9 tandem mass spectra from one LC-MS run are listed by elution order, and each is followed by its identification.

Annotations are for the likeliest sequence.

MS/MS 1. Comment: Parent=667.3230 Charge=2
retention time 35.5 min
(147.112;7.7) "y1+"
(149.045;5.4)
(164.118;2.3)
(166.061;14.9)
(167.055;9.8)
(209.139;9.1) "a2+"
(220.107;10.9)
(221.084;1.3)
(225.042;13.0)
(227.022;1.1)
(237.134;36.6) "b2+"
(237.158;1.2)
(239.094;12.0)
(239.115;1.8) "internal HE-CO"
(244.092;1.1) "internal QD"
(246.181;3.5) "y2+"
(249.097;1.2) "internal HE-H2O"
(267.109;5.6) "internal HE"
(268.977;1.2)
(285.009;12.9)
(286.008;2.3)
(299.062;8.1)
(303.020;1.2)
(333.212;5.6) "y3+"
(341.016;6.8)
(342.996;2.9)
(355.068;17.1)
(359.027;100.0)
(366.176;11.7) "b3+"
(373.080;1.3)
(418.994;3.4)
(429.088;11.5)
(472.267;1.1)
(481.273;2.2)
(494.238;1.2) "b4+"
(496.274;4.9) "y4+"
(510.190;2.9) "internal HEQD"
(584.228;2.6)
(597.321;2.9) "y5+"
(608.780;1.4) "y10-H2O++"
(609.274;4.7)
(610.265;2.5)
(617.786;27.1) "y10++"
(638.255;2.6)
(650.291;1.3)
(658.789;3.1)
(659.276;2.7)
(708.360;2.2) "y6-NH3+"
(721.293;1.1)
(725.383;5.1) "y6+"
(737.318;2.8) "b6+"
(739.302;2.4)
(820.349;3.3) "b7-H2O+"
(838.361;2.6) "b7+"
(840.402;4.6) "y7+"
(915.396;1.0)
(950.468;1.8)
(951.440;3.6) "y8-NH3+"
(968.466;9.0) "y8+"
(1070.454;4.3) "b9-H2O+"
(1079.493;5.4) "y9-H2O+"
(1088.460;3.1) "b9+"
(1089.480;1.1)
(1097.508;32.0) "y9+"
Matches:
1. VHEQDQTYSVK (confidence 99%)
Formula: C57H88N16O21; Calculated monoisotopic mass: 1332.6310 Da; Error: +0.3 ppm; Bonds covered: 10 of 10; Observed mass: 1332.631 Da

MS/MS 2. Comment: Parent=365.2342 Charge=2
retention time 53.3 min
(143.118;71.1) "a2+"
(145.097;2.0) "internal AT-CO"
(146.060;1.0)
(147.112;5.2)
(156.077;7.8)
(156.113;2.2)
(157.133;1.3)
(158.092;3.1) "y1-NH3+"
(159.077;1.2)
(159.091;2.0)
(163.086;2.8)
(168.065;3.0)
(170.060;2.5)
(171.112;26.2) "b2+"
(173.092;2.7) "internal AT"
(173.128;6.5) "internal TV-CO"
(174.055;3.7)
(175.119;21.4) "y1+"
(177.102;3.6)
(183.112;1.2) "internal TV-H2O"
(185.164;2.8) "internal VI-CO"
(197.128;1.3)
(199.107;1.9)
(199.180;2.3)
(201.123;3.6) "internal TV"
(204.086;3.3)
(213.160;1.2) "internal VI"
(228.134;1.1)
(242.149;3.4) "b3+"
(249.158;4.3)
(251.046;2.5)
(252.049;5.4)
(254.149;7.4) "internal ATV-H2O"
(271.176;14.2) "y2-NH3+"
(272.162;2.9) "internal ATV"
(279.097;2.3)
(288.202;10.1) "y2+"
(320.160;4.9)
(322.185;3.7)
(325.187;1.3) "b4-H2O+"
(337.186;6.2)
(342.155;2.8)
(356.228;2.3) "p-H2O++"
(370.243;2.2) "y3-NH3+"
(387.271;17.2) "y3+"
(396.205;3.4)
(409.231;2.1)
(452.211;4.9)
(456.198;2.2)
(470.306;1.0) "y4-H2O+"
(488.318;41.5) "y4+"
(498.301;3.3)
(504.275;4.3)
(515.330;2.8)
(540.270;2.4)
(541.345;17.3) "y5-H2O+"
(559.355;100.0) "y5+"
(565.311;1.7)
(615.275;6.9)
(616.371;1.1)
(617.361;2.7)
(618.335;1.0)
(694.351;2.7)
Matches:
1. GLATVIR (confidence 85%)
Formula: C32H60N10O9; Calculated monoisotopic mass: 728.4545 Da; Error: -0.9 ppm; Bonds covered: 5 of 6; Observed mass: 728.454 Da

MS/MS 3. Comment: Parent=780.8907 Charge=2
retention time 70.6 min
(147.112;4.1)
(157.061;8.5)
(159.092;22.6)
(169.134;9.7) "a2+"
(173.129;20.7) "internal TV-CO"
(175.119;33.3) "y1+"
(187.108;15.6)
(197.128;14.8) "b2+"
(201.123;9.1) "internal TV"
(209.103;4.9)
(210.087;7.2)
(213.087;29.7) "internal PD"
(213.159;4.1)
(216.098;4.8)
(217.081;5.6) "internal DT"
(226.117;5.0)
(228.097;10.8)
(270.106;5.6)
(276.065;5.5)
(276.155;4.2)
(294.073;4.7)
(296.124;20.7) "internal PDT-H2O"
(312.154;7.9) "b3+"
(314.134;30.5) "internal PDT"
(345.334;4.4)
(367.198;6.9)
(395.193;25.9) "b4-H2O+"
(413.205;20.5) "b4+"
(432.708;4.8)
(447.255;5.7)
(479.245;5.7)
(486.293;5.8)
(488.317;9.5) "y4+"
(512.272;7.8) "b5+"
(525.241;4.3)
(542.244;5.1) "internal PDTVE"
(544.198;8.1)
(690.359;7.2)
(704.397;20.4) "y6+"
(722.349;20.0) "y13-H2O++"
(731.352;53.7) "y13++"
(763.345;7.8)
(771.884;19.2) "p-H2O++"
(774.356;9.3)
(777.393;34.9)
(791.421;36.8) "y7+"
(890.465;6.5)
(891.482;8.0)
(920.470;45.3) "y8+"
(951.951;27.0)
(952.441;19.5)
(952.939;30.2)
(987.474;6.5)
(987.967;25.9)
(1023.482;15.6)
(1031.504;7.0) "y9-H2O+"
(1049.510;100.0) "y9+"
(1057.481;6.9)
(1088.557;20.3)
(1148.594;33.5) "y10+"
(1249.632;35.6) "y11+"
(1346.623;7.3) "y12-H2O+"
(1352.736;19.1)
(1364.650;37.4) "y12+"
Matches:
1. VPDTVEESSESILR (confidence 99%)
Formula: C65H109N17O27; Calculated monoisotopic mass: 1559.7679 Da; Error: -0.7 ppm; Bonds covered: 10 of 13; Observed mass: 1559.767 Da

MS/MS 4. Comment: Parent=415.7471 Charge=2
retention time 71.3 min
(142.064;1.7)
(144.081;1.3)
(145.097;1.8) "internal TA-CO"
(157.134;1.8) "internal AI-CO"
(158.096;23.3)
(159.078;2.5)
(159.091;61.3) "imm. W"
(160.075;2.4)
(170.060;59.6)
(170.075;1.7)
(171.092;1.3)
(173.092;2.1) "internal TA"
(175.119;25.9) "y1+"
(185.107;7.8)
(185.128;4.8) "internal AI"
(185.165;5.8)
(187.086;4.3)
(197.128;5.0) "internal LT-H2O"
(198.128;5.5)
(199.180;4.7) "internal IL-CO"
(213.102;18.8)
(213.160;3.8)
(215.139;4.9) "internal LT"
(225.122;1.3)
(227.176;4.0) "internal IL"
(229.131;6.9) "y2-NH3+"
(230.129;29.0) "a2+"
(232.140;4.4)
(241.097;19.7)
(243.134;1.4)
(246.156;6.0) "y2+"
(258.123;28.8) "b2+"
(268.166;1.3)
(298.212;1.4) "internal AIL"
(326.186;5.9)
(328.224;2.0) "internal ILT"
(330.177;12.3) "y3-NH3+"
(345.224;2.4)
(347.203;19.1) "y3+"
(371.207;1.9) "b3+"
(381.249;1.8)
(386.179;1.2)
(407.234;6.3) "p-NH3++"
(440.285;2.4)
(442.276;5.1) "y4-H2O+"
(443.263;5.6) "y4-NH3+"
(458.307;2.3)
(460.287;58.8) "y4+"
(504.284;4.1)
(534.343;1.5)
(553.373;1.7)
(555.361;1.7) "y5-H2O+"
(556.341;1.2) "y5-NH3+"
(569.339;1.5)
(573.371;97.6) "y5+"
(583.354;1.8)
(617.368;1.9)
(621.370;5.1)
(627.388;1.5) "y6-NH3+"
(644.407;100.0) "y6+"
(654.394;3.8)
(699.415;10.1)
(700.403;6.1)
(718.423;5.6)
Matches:
1. WAILTAR (confidence 99%)
Formula: C39H63N11O9; Calculated monoisotopic mass: 829.4810 Da; Error: -1.7 ppm; Bonds covered: 6 of 6; Observed mass: 829.480 Da

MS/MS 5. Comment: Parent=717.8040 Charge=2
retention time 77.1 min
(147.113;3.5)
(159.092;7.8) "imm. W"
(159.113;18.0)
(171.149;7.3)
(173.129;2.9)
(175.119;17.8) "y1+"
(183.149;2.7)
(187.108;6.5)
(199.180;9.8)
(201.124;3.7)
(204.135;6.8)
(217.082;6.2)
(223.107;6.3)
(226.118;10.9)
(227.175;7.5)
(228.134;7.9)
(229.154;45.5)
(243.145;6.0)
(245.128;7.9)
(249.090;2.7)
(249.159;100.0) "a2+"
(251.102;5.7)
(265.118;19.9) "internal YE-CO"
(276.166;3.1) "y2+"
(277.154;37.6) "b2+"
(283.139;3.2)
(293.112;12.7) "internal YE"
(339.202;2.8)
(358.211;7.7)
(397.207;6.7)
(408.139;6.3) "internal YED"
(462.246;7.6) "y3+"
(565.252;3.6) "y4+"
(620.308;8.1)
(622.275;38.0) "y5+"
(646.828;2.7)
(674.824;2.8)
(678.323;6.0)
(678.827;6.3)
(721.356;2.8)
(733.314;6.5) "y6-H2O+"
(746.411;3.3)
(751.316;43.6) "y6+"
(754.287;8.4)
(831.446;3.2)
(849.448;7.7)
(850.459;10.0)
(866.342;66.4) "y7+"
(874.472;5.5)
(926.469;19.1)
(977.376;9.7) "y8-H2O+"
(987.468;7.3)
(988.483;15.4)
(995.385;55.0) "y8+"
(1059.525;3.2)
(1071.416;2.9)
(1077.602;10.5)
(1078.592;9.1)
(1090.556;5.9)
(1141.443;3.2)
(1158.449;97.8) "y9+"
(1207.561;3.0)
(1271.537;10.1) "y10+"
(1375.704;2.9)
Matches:
1. YLYEDEGCWTR (confidence 99%)
Formula: C64H87N15O21S; Calculated monoisotopic mass: 1433.5922 Da; Error: +0.9 ppm; Bonds covered: 10 of 10; Observed mass: 1433.593 Da

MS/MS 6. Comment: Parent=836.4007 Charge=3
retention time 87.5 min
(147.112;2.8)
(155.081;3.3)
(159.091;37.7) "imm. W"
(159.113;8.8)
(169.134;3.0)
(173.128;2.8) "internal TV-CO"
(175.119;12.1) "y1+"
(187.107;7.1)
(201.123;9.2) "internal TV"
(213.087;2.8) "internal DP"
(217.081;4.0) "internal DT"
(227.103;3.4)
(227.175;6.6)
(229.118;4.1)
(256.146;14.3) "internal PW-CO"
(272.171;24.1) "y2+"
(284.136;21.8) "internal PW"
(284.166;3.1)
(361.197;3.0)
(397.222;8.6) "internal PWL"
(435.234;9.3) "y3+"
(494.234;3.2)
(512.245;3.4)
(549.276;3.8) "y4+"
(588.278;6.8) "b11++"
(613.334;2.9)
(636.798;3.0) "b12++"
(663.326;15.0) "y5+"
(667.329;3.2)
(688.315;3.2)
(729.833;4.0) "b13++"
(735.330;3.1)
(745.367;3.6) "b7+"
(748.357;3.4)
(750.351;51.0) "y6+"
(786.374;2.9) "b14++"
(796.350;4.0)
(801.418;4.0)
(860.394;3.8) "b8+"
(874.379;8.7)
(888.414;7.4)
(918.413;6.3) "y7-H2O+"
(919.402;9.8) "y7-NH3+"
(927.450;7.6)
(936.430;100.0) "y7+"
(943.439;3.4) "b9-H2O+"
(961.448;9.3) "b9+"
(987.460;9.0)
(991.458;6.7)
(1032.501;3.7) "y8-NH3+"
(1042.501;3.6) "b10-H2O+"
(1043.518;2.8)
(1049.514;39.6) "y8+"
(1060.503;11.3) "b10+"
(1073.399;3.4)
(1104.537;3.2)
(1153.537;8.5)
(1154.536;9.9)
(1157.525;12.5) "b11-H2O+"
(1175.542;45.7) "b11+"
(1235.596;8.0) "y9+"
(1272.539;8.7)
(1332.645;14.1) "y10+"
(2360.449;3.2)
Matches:
1. STLGEKEDTVDPWLWSNNYPR (confidence 98%)
Formula: C112H163N29O37; Calculated monoisotopic mass: 2506.1765 Da; Error: +1.5 ppm; Bonds covered: 14 of 20; Observed mass: 2506.180 Da

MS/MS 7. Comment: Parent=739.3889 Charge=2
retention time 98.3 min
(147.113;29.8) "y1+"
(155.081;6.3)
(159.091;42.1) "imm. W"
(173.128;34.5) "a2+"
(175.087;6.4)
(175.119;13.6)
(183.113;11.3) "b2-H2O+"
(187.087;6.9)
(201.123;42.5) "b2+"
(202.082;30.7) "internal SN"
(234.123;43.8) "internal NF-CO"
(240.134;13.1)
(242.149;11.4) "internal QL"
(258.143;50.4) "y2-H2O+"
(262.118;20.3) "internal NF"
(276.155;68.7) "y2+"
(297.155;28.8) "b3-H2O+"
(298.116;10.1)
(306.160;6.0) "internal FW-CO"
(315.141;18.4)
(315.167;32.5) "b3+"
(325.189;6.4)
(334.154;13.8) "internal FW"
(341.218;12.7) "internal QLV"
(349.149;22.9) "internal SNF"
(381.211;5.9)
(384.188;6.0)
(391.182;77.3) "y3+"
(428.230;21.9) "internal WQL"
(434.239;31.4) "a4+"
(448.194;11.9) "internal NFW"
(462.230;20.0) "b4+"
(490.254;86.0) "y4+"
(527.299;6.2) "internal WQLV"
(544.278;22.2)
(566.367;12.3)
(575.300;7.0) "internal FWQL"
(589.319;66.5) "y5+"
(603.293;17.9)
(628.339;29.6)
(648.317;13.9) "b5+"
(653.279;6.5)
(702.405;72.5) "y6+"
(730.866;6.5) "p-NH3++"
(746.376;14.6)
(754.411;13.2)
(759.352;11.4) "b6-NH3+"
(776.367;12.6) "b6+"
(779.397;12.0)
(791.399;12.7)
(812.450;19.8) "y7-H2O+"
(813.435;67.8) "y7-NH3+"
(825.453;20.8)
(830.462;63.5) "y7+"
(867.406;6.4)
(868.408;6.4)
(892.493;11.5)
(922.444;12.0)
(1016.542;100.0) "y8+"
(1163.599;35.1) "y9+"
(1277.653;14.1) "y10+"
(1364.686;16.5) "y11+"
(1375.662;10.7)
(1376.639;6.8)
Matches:
1. LSNFWQLVVDEK (confidence 99%)
Formula: C69H104N16O20; Calculated monoisotopic mass: 1476.7613 Da; Error: +1.3 ppm; Bonds covered: 11 of 11; Observed mass: 1476.763 Da

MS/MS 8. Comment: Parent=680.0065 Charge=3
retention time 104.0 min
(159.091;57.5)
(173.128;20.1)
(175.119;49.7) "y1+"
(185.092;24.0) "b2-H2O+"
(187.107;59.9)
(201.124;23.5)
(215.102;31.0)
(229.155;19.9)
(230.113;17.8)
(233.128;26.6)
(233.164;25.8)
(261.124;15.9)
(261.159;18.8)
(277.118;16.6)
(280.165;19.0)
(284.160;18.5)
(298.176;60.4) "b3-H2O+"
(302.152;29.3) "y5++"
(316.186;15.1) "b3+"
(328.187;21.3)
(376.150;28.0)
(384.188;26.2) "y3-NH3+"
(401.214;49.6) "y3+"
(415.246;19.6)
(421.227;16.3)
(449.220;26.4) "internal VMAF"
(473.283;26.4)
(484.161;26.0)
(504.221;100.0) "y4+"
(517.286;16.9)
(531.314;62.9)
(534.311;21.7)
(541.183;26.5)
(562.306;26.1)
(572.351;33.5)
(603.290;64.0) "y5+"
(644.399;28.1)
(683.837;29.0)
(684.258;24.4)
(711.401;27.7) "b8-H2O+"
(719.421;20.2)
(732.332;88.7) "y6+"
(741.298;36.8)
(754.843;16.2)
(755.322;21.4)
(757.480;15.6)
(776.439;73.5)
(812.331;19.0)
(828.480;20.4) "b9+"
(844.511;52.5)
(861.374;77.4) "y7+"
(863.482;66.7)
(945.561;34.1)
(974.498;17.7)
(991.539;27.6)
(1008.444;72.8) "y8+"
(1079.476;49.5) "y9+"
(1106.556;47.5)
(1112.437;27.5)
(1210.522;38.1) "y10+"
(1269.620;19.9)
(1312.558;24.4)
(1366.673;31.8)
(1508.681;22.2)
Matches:
1. TTLVAGSVVMAFEEVCPER (confidence 99%)
Formula: C88H144N22O29S2; Calculated monoisotopic mass: 2036.9911 Da; Error: +3.2 ppm; Bonds covered: 10 of 18; Observed mass: 2036.998 Da

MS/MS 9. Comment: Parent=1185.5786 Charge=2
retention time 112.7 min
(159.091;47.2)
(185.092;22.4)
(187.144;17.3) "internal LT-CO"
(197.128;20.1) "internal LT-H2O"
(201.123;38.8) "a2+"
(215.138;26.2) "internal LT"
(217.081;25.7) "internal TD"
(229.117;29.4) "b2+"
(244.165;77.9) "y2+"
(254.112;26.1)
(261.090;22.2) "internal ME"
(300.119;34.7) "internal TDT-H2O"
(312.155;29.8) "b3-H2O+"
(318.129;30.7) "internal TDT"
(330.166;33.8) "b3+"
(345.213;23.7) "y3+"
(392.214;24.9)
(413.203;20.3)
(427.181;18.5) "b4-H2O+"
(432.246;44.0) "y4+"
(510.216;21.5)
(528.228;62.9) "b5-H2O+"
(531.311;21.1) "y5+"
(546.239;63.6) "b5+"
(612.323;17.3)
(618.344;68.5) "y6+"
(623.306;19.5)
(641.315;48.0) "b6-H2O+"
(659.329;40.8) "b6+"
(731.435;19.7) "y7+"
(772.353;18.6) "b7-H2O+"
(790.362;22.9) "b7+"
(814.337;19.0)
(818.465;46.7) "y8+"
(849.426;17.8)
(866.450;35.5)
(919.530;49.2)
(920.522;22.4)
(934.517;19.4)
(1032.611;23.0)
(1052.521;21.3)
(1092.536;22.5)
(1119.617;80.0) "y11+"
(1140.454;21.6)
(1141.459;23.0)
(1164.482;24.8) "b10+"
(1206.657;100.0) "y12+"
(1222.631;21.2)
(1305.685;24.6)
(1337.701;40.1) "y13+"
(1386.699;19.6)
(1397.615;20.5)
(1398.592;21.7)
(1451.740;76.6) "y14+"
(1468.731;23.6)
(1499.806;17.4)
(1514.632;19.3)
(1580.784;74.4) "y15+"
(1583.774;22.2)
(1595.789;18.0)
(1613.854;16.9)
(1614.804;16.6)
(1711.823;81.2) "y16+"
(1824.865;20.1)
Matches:
1. DLTDTLMENMSSLTSLSVSTPK (confidence 99%)
Formula: C98H168N24O39S2; Calculated monoisotopic mass: 2369.1342 Da; Error: +3.6 ppm; Bonds covered: 16 of 21; Observed mass: 2369.143 Da

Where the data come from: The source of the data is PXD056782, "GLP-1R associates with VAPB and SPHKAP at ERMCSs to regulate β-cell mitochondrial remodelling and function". Organism: Rattus norvegicus. Anti-FLAG bead pull-down of SNAP/FLAG-hGLP-1R from INS-1 832/3 lysates; on-bead trypsin digestion in 1 M urea, C18 desalting; nano-LC on 75 cm C18 column, 90 min gradient; Q Exactive positive-mode DDA top-12 HCD. Recorded for this sample: material: beta cell line (insulinoma cells); extract: anti-FLAG co-immunoprecipitate, on-bead tryptic digest. The digest was prepared with trypsin. Data were collected with HCD fragmentation on Q Exactive.